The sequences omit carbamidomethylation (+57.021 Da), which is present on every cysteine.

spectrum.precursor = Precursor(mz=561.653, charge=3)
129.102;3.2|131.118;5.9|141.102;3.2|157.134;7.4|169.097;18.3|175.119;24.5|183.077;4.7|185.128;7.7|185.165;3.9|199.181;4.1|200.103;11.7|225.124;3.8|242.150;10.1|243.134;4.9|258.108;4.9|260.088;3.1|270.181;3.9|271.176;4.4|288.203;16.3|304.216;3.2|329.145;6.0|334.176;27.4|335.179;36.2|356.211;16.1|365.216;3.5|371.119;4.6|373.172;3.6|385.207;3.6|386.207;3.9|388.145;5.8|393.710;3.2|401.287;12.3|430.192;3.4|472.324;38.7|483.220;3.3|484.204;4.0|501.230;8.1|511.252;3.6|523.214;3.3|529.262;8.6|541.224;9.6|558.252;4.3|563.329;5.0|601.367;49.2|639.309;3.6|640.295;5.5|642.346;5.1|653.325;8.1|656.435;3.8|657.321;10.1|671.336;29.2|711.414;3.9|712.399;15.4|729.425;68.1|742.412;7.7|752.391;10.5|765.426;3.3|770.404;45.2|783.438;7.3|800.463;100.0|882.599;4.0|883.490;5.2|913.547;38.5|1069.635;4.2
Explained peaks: 175.119 = y1+, 288.203 = y2+, 401.287 = y3+, 472.324 = y4+, 601.367 = y5+, 729.425 = y6+, 365.216 = y6++, 800.463 = y7+, 913.547 = y8+, 1069.635 = y10+, 242.150 = b2+, 386.207 = b4+, 501.230 = b5+, 671.336 = b7+, 770.404 = b8+, 883.490 = b9+, 711.414 = y6-H2O+, 712.399 = y6-NH3+, 356.211 = y6-H2O++, 783.438 = y7-NH3+, 225.124 = b2-NH3+, 483.220 = b5-H2O+, 484.204 = b5-NH3+, 653.325 = b7-H2O+, 752.391 = b8-H2O+, 271.176 = a3+, 742.412 = a8+, 157.134 = int(IA-CO), 185.128 = int(IA), 200.103 = int(AQ), 258.108 = int(QE), 260.088 = int(GSD), 270.181 = int(LGV), 329.145 = int(AQE), 373.172 = int(GSDL), 385.207 = int(DLGV), 388.145 = int(QGSD)
Peptide call: IQGSDLGVIAQEAILR, 99%
Formula: C73H127N21O24
Theoretical neutral mass: 1681.9363 Da
Matched intensity: 75%
Bond coverage: 13 of 15
Taxon: Synechocystis sp.
Order not fixed by the main ion series: I1-Q2, G3-S4

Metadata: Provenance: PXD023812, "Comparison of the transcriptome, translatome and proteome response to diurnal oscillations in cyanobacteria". The sample was obtained from Synechocystis sp. PCC 6803 substr. GT-I. Enzyme: trypsin. Run on Q Exactive HF, fragmented with HCD.